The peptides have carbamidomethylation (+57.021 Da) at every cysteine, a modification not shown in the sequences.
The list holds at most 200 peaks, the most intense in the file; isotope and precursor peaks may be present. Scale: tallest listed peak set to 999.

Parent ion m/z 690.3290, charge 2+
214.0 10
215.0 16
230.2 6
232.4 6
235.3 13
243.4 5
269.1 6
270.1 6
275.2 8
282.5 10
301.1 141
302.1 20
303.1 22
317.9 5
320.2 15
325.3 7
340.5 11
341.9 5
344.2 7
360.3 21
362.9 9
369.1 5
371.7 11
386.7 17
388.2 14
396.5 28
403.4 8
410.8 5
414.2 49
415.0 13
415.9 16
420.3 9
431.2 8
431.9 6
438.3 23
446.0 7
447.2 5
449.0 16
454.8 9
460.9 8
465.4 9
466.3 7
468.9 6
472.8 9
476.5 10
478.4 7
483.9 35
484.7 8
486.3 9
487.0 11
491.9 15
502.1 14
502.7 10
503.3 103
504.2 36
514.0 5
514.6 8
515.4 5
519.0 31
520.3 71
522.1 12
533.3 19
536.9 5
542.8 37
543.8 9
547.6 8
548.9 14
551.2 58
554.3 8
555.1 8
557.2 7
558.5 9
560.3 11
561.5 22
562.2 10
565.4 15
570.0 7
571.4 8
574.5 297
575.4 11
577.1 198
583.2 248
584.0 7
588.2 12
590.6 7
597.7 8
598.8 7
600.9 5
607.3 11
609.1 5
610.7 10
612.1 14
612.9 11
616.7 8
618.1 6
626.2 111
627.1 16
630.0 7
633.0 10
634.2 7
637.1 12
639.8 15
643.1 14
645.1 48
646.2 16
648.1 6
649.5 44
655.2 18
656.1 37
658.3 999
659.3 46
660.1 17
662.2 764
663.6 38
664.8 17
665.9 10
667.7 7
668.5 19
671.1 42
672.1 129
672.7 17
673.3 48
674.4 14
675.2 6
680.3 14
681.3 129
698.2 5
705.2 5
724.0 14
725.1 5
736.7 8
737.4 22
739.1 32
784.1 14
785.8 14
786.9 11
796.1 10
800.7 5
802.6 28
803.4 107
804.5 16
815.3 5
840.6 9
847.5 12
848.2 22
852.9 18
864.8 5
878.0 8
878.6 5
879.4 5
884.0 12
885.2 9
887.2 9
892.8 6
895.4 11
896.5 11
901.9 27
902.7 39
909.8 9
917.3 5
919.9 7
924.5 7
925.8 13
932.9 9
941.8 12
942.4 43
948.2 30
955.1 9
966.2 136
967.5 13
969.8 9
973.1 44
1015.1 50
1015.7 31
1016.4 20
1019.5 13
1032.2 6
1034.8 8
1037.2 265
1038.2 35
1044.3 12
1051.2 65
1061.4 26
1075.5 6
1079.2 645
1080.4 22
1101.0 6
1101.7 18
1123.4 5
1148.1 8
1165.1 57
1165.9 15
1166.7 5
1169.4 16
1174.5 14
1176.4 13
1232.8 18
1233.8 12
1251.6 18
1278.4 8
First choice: TLQAYM[Oxidation]M[Oxidation]AHPGK (prob. 99%)
Chemical formula: C59H94N16O18S2
Monoisotopic mass: 1378.6373 Da
Precursor error: +4.4 ppm
Bond coverage: 7 of 11
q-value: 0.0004
Protein match: 1,4-alpha-glucan branching enzyme GlgB (glgB, A0A2T5IN37)
Position in protein: 456-467
Measured neutral mass: 1378.643 Da
Order taken from the database: T1-L2, M7-A8, P10-K12
Fragment annotation: 301.1 -> y3, 656.1 -> y6, 803.4 -> y7, 966.2 -> y8, 1037.2 -> y9, 583.2 -> y10²⁺, 414.2 -> b4, 577.1 -> b5, 942.4 -> b8, 1079.2 -> b9, 1061.4 -> b9-H2O, 681.3 -> prec-H2O²⁺, 804.5 -> y7 iso1, 1038.2 -> y9 iso1, 1080.4 -> b9 iso1

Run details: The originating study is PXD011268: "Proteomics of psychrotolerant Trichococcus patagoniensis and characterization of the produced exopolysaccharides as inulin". Organism(s): Trichococcus patagoniensis. Conditions of this sample: strain: DSM 18806T; material: cells; treatment: growth at 0 °C; extract: French press lysate, in-gel tryptic digest; fraction: gel slice b. The proteins had been digested by trypsin. Peptides were fragmented with CID and the spectra were recorded on LTQ Orbitrap. The fragment scans are low resolution (about ±0.5 m/z).